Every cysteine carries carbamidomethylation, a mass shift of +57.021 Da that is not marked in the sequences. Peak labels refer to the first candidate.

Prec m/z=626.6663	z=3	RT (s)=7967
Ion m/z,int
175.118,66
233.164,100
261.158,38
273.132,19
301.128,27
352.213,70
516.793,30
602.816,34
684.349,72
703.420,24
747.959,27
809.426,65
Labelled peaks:
175.118	y1 +R
703.420	y6
352.213	y6²⁺
516.793	y9²⁺ +LTD
602.816	y11²⁺ +GD
684.349	y12²⁺ +Y
809.426	y14²⁺ +LH
261.158	b2 +LF
233.164	a2
273.132	int(HY-CO)
301.128	int(HY)
Sequence: LFLHYGDLTDGTTLRR
Estimated confidence: 90%
PTMs: none; Formula: C84H132N24O25; Precursor error: -1.3 ppm; Intensity explained: 95%; Bonds covered: 6 of 15; Order not shown by the fragments: L1-F2, L3-H4, G6-D7, L8-D10, G11-R15

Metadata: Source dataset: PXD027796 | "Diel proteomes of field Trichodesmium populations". The protein sample was treated with trypsin for digestion. What were the spectra measured on? Q Exactive HF.